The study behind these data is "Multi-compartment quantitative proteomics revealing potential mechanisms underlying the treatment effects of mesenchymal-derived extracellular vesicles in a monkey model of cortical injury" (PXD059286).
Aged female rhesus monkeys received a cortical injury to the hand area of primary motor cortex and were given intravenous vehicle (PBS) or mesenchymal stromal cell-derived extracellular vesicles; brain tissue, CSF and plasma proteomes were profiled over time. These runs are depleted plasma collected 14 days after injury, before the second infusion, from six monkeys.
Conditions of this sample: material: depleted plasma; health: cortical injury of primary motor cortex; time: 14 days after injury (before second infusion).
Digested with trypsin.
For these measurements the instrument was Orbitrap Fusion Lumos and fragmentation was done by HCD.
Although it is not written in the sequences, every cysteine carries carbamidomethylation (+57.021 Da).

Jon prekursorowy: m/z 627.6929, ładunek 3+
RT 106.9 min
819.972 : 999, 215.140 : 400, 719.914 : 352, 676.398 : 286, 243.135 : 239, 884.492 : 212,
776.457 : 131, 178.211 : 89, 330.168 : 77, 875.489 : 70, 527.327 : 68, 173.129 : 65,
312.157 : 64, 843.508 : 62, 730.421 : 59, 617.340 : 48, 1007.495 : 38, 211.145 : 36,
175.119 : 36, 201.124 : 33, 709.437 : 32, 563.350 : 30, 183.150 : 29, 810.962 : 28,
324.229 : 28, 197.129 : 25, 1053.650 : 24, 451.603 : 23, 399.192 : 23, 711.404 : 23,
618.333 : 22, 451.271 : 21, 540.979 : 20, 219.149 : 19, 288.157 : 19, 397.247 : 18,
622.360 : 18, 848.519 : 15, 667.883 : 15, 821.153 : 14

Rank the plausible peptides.
LESLSPEFLRPVPQLR 99%

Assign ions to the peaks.
173.13 (int(SL-CO)), 175.12 (y1), 197.13 (int(PV)), 201.12 (int(SL)), 215.14 (a2), 243.14 (b2), 288.16 (int(SLS)), 312.16 (b3-H2O), 330.17 (b3), 563.35 (y9^2+), 667.88 (y11-NH3^2+), 676.40 (y11^2+), 709.44 (y6), 711.40 (y12-NH3^2+), 719.91 (y12^2+), 776.46 (y13^2+), 810.96 (y14-H2O^2+), 819.97 (y14^2+), 848.52 (y7-NH3), 875.49 (y15-H2O^2+), 884.49 (y15^2+)

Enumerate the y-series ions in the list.
y1, y6, y9, y11, y12, y13, y14 and y15.

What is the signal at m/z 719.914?
The peak at m/z 719.914 is assigned to y12^2+, which represents the last 12 residues (SPEFLRPVPQLR), charge 2+.

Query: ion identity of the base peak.
The ion y14^2+ gives the peak at m/z 819.972; it corresponds to the last 14 residues (SLSPEFLRPVPQLR), charge 2+.